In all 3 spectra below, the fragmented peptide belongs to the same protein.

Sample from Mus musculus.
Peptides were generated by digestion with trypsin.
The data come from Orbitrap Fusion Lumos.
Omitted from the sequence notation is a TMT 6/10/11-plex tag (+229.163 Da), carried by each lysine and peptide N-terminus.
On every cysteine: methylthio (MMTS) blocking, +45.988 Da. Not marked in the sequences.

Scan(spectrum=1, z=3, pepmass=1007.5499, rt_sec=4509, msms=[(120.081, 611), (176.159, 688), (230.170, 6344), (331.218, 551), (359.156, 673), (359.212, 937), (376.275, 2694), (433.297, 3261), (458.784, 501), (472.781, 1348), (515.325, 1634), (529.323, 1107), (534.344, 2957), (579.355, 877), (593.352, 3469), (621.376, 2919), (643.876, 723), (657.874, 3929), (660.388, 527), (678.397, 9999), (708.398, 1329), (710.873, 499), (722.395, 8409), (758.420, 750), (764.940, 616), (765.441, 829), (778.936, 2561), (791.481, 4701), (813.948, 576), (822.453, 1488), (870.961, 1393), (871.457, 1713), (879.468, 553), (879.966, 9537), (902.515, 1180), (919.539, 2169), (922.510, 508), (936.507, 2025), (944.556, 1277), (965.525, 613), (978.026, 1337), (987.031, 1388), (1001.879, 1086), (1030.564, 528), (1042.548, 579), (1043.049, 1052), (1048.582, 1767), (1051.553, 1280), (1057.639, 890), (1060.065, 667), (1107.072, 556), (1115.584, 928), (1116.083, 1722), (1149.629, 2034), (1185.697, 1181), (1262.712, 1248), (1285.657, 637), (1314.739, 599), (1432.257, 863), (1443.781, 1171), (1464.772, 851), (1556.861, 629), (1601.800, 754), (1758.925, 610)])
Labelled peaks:
mz,ion
230.170,whole tag
331.218,a1
359.156,int. TEQ
359.212,b1
376.275,y1
433.297,y2
472.781,b4++
529.323,b5++
534.344,y3
593.352,b6++
621.376,y4
657.874,b7++
660.388,y5-H2O
678.397,y5
722.395,b8++
778.936,b9++
791.481,y6
822.453,b10++
870.961,b11-H2O++
871.457,b11-NH3++
879.966,b11++
902.515,y7-NH3
919.539,y7
936.507,b12++
944.556,b4
978.026,b13-H2O++
987.031,b13++
1001.879,precursor-NH3+++
1030.564,y8-H2O
1042.548,b14-H2O++
1043.049,b14-NH3++
1048.582,y8
1051.553,b14++
1057.639,b5
1107.072,b15-NH3++
1115.584,b15++
1116.083,b15++ isotope
1149.629,y9
1185.697,b6
1262.712,y10
1314.739,b7
1443.781,b8
1464.772,y12
1556.861,b9
1758.925,b11
Candidate: ENKNLQEEISDLTEQLGSTGK
Assignment confidence: 99%
Other contenders: none in contention

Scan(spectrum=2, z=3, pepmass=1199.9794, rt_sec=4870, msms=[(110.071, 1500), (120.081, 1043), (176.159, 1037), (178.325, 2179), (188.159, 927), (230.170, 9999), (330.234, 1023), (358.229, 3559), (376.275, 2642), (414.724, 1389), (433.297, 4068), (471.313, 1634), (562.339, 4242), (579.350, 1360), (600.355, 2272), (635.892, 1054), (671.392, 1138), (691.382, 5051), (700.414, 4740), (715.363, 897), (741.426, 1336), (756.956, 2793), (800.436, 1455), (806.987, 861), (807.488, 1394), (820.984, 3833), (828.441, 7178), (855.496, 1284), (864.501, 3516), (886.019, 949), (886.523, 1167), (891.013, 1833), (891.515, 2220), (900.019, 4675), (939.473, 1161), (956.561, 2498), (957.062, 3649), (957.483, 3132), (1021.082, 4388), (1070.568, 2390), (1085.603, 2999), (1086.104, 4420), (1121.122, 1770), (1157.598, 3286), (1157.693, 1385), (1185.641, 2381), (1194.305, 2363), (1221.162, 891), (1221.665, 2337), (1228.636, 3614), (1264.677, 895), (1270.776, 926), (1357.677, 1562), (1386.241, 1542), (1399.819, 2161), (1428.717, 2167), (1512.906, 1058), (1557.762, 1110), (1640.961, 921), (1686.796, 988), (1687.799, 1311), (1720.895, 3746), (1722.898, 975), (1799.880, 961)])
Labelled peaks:
mz,ion
110.071,imm(H)
230.170,whole tag
330.234,a1
358.229,b1
376.275,y1
414.724,y5++
433.297,y2
471.313,b2
562.339,y3
579.350,b6++
600.355,b3
635.892,b7++
671.392,b4
691.382,y4
700.414,b8++
756.956,b9++
800.436,b5
820.984,b10++
828.441,y5
855.496,b11-H2O++
864.501,b11++
891.013,b12-H2O++
891.515,b12-H2O++ isotope
900.019,b12++
939.473,y6-H2O
956.561,b13++
957.062,b13++ isotope
957.483,y6
1021.082,b14++
1070.568,y7
1085.603,b15++
1086.104,b15++ isotope
1121.122,b16++
1157.598,y8
1157.693,b6
1185.641,b17++
1194.305,precursor-NH3+++
1221.162,b18++
1221.665,b18++ isotope
1228.636,y9
1264.677,b19++
1270.776,b7
1357.677,y10
1399.819,b8
1428.717,y11
1512.906,b9
1557.762,y12
1640.961,b10
1686.796,y13
1687.799,y13 isotope
1799.880,y14
Candidate: QLEAEKLELQSALEEAEASLEHEEGK
Assignment confidence: 99%
Other contenders: none in contention

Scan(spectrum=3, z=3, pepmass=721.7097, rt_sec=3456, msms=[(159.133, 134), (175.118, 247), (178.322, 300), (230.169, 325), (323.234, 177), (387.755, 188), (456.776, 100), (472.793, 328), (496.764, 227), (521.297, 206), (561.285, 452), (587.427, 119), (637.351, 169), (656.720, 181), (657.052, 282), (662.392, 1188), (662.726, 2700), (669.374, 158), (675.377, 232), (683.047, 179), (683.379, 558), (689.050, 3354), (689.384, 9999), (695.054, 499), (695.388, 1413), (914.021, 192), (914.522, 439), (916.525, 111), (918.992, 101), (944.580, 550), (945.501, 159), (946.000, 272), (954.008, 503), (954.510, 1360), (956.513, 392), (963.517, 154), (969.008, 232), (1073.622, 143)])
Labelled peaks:
mz,ion
175.118,y1
230.169,whole tag
323.234,y3++
387.755,y4++
472.793,b4++
496.764,y6-H3PO4++
561.285,y7-H3PO4++
587.427,b1
689.050,precursor-H3PO4+++
944.580,b4
1073.622,b5
Candidate: KLEDECS[Phospho]ELKR
Assignment confidence: 99%
Other contenders: none in contention

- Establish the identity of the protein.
  Myosin-7 (Myh7, Q91Z83).